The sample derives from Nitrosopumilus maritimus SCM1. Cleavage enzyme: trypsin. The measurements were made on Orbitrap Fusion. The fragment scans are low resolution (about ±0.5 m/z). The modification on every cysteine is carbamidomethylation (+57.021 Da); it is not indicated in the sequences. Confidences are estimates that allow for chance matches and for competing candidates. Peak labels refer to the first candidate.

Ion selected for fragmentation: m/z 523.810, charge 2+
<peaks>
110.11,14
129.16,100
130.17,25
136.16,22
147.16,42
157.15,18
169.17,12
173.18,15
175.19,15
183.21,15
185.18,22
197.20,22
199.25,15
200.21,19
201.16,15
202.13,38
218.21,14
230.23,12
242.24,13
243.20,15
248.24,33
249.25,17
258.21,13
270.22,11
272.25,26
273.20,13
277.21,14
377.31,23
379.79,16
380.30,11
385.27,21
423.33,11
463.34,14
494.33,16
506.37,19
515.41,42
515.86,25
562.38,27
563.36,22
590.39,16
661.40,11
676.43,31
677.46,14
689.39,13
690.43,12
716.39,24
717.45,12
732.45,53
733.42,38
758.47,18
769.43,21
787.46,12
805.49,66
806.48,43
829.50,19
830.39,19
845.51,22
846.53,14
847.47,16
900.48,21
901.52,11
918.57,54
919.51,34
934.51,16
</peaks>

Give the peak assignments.
129.16	y1-H2O
805.49	y7
918.57	y8
806.48	y7 13C
147.16	y1
919.51	y8 13C
676.43	y6
377.31	y3
563.36	y5
900.48	b8
677.46	y6 13C
258.21	y2-H2O
242.24	b2
787.46	y7-H2O

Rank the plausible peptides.
KIELSVTEK
ID confidence: almost certain
Lower-ranked matches: -

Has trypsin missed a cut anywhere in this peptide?
1, after K1.